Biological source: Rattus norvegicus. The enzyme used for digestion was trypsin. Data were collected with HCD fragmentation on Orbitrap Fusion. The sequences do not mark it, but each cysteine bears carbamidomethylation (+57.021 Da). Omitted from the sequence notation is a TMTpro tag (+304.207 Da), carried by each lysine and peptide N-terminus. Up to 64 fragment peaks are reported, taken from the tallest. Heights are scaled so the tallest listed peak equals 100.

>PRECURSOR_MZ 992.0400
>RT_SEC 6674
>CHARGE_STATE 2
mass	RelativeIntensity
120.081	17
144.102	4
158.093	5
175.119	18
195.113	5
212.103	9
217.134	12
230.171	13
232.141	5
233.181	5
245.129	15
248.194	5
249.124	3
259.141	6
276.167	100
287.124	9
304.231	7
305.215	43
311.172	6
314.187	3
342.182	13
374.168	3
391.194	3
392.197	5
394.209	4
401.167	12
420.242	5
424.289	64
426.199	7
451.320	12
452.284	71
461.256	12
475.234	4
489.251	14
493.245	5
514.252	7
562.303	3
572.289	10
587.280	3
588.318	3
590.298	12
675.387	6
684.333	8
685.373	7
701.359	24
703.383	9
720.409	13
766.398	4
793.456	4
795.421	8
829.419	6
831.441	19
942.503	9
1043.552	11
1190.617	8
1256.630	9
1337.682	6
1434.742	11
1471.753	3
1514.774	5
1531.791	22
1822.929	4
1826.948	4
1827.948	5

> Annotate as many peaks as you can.
175.119 -> y1 +R | 276.167 -> y2 +T | 391.194 -> y3 +D | 701.359 -> y6 +PNV | 829.419 -> y7 +Q | 942.503 -> y8 +L | 1043.552 -> y9 +T | 1190.617 -> y10 +F | 1337.682 -> y11 +F | 1434.742 -> y12 +P | 1531.791 -> y13 +P | 766.398 -> y13^2 | 452.284 -> b1 +F | 793.456 -> b4 +PPF | 158.093 -> y1-NH3 | 259.141 -> y2-NH3 | 374.168 -> y3-NH3 | 587.280 -> y5-NH3 | 684.333 -> y6-NH3 | 1514.774 -> y13-NH3 | 424.289 -> a1 | 195.113 -> int. PP | 212.103 -> int. PN | 217.134 -> int. PF-CO | 245.129 -> int. PF | 249.124 -> int. FT | 311.172 -> int. PNV | 342.182 -> int. PPF | 392.197 -> int. PFF | 426.199 -> int. PNVD | 489.251 -> int. PPFF | 493.245 -> int. PFFT | 590.298 -> int. PPFFT | 703.383 -> int. PPFFTL | 120.081 -> immonium F | 305.215 -> cleaved tag

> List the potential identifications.
* FPPFFTLQPNVDTR - 99%

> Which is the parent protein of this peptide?
Vacuolar protein-sorting-associated protein 25 (Vps25, P0C0A1), residues 13 to 26 (not unique: other genes encoding it, 3).

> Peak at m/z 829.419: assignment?
Ion y7 is the peak at m/z 829.419: the last 7 residues (QPNVDTR), charge 1+.